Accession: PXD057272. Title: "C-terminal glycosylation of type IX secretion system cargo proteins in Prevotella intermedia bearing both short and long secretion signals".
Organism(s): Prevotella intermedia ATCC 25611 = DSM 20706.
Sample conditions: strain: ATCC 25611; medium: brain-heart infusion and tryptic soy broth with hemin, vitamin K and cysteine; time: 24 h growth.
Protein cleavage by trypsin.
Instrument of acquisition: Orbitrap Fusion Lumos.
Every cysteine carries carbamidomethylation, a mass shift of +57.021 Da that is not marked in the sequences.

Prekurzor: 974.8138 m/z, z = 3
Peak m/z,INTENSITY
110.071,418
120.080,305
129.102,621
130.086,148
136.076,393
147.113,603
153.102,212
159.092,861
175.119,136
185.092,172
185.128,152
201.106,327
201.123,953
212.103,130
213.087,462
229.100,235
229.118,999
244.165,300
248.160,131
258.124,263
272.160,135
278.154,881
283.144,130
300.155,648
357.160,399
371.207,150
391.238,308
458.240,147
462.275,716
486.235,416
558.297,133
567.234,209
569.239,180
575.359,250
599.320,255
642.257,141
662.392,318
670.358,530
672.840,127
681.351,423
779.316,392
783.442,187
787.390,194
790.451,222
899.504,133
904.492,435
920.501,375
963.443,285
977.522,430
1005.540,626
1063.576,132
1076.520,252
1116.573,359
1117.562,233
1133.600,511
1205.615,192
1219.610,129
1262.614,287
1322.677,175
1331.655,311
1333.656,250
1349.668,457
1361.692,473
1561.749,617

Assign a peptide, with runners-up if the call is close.
DLAWIALHGPMGSPDPMQTNQSIAIMK (very strong)

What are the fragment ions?
229.12 b2, 201.12 a2, 278.15 y2, 159.09 Imm-W, 462.28 y4, 300.16 b3, 1005.54 y9, 129.10 y1-H2O, 1561.75 b15, 147.11 y1, 670.36 b6, 1133.60 y10, 1361.69 y12, 213.09 internal PD, 1349.67 b13, 904.49 y8, 977.52 b9, 681.35 y12^2, 110.07 Imm-H, 486.24 b4, 357.16 internal PMQ, 920.50 b8, 1116.57 y10-NH3, 201.11 internal PM-CO, 662.39 y6, 1331.66 b13-H2O, 391.24 y3, 258.12 internal AW, 599.32 b5, 575.36 y5, 229.10 internal PM, 790.45 y7, 787.39 y14^2, 1205.62 b11, 783.44 b7, 569.24 internal PDPMQ, 185.09 internal SP, 185.13 internal LA, 371.21 internal LAW, 130.09 y1-NH3, 458.24 a4, 272.16 a3, 558.30 y10-H2O^2, 672.84 y12-NH3^2

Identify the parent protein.
CARDB domain-containing protein (PIOMA14_I_1237, A0A0S3UJS1), residues 375 to 401; it is shared, with other genes numbering 10.